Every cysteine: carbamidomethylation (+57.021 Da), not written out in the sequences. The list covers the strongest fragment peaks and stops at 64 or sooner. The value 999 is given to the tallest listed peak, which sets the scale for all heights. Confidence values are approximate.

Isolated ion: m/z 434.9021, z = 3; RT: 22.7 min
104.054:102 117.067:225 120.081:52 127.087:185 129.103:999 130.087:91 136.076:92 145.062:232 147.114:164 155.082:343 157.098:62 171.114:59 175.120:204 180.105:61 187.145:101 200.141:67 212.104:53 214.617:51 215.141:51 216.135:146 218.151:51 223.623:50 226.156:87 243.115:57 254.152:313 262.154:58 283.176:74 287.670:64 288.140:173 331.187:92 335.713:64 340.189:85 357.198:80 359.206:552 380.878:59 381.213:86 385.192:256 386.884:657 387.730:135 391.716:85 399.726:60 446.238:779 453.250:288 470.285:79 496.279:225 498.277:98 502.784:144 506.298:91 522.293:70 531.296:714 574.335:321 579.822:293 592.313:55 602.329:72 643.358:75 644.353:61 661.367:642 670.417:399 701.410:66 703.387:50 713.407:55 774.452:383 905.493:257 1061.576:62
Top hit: SGPGVMLSKSPSR - 0.99
Error: +6.4 ppm; Share of listed intensity explained: 78%; Bond coverage: 11 of 12; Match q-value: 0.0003
Fragment ions: 104.054 = imm M | 117.067 = a2 | 127.087 = int. GP-28 | 129.103 = int. GV-28 | 145.062 = b2 | 155.082 = int. GP | 157.098 = int. GV | 175.120 = y1 | 180.105 = y3^2+ | 212.104 = int. GPG | 214.617 = y4-18^2+ | 216.135 = int. SK | 223.623 = y4^2+ | 254.152 = int. PGV | 262.154 = y2 | 287.670 = y5^2+ | 288.140 = int. GVM | 331.187 = y6^2+ | 359.206 = y3 | 385.192 = int. PGVM | 386.884 = y11^3+ | 387.730 = y7^2+ | 446.238 = y4 | 453.250 = y8^2+ | 498.277 = int. PGVML | 502.784 = y9^2+ | 522.293 = y10-18^2+ | 531.296 = y10^2+ | 574.335 = y5 | 579.822 = y11^2+ | 643.358 = y6-18 | 644.353 = y6-18 isotope | 661.367 = y6 | 774.452 = y7 | 905.493 = y8 | 1061.576 = y10

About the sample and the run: These are HCD spectra acquired on Orbitrap Fusion ETD. Material: synthetic peptides.